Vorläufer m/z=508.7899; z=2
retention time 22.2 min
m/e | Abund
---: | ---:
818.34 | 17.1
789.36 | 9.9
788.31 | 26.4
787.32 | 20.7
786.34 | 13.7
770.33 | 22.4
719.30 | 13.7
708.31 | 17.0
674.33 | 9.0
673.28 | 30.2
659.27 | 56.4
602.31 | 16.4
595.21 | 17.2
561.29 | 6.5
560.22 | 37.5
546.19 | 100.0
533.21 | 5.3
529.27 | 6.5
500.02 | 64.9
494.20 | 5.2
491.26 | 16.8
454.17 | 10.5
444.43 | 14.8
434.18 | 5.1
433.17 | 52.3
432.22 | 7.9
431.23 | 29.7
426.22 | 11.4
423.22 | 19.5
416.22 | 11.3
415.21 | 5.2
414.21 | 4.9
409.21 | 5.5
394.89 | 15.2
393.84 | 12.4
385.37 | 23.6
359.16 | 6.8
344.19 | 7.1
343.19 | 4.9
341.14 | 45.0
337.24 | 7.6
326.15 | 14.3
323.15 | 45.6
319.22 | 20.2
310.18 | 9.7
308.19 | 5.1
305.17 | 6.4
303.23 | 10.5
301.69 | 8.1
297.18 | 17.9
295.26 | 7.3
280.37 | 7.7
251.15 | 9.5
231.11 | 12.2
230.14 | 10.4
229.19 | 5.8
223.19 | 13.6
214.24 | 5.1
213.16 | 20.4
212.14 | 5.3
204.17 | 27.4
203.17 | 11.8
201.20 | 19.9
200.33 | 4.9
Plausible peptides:
  ETLLEGAKR (prob. 99%)
Modified residues: none; Formula: C43H77N13O15; Mass error: -0.9 ppm; Intensity explained: 28%; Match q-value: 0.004; Protein: Biotin synthase (bioB, P53557); Residues: 91-99; Organism: Bacillus subtilis; Order not fixed by the main ion series: G6-A7, K8-R9
Interpreted peaks:
203.17 a2
213.16 b2-H2O
231.11 b2
303.23 y2
326.15 b3-H2O
337.24 y6^2
344.19 b3
393.84 y7^2
414.21 y4-NH3
431.23 y4
432.22 y4 M+1
444.43 y8^2
500.02 prec-H2O^2
560.22 y5
561.29 y5 M+1
673.28 y6
674.33 y6 M+1
786.34 y7

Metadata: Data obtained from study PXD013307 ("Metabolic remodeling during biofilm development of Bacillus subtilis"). The sample was prepared from Bacillus subtilis subsp. subtilis NCIB 3610 = ATCC 6051 = DSM 10. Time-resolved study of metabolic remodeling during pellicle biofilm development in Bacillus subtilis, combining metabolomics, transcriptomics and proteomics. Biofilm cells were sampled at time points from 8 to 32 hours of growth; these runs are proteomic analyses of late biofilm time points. Recorded for this sample: strain: NCIB 3610; material: pellicle biofilm cells; time: 28 h. Digestion enzyme: trypsin. Frag. method: HCD. MS2 resolution: low (0.5 m/z tolerance).